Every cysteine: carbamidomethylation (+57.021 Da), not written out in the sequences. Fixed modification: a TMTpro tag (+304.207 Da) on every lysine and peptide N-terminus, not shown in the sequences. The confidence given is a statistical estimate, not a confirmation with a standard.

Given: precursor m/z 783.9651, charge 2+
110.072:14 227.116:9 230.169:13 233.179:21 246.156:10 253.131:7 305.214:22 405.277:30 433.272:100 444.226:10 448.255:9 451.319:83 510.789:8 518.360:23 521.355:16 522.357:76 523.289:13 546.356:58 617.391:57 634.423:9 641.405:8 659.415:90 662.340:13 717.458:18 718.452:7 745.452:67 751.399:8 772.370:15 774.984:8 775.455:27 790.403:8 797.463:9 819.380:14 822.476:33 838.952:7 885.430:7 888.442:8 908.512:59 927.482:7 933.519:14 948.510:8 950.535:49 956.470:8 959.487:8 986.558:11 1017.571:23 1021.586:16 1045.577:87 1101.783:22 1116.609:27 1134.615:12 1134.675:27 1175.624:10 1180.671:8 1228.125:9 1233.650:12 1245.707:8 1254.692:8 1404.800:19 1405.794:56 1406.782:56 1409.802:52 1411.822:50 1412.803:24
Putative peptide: QLAQYHAK
Confidence in the match: 0.99
Formula: C59[13C]14H117N15[15N]4O18
Precursor mass error: -1.2 ppm
Share of listed intensity explained: 60%
Backbone bonds with an ion: 7 of 7
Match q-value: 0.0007
Source protein: 26S proteasome non-ATPase regulatory subunit 2 (PSMD2, Q13200)
Position in protein: 747-754
Neutral mass: 1565.916 Da
Stretches of unproven order: none
Assignments: 451.319 [y1+]; 522.357 [y2+]; 659.415 [y3+]; 822.476 [y4+]; 950.535 [y5+]; 1021.586 [y6+]; 433.272 [b1+]; 546.356 [b2+]; 617.391 [b3+]; 745.452 [b4+]; 908.512 [b5+]; 1045.577 [b6+]; 523.289 [b6++]; 1116.609 [b7+]; 641.405 [y3-H2O+]; 933.519 [y5-NH3+]; 405.277 [a1+]; 518.360 [a2+]; 717.458 [a4+]; 775.455 [prec-NH3++]; 110.072 [Imm-H]; 305.214 [cleaved tag]

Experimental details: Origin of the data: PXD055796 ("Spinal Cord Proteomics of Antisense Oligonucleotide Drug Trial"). The sample was prepared from Homo sapiens. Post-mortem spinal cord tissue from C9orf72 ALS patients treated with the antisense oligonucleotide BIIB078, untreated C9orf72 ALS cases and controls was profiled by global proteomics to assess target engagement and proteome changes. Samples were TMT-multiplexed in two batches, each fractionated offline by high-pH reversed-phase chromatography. Conditions of this sample: run type: fraction series; material: spinal cord tissue; extract: high-pH reversed-phase peptide fraction; fraction: 06. The proteins had been digested by trypsin. Instrument and fragmentation method: Orbitrap Astral, HCD.